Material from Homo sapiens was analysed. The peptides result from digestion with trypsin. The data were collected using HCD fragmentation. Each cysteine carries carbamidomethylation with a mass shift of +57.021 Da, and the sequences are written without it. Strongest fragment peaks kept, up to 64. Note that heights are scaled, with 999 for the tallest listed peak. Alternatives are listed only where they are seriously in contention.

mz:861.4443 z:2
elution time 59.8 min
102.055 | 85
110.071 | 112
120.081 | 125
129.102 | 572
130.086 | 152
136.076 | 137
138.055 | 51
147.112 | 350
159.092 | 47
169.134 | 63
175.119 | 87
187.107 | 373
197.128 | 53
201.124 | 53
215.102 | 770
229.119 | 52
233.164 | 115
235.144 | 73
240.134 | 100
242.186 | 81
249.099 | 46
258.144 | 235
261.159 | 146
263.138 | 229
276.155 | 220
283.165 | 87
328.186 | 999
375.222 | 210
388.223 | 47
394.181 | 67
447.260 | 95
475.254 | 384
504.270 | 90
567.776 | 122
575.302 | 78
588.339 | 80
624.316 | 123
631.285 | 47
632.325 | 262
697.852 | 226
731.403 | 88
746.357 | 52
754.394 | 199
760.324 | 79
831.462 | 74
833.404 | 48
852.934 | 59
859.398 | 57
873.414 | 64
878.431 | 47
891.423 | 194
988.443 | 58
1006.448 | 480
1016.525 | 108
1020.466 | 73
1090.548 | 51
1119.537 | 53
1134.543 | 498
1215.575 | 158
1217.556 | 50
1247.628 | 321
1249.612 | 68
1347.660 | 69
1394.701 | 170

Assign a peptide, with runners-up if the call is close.
  DVLFLKDCVGAEVEK (99%)

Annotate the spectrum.
immonium E (102.055), immonium F (120.081), y1-H2O (129.102), y1-NH3 (130.086), y1 (147.112), a2 (187.107), internal-EV-CO (201.124), b2 (215.102), internal-EV (229.119), internal-LF-CO (233.164), internal-LK (242.186), y2-H2O (258.144), internal-LF (261.159), y2 (276.155), b3 (328.186), y3 (375.222), a4 (447.260), b4 (475.254), y4 (504.270), y10²⁺ (567.776), y5 (575.302), b5 (588.339), y11²⁺ (624.316), y6 (632.325), y12²⁺ (697.852), y13²⁺ (754.394), b7 (831.462), precursor-NH3²⁺ (852.934), y8-H2O (873.414), y8 (891.423), y9-H2O (988.443), y9 (1006.448), b9 (1090.548), y10 (1134.543), y11 (1247.628), b12 (1347.660), y12 (1394.701)

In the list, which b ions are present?
b2, b3, b4, b5, b7, b9 and b12.

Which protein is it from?
Phosphoglycerate kinase 2 (PGK2, P07205), residues 92 to 106.

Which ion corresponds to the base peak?
m/z 328.186 = b3; the first 3 residues (DVL), charge 1+.

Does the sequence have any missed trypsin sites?
The sequence shows 1: after K6.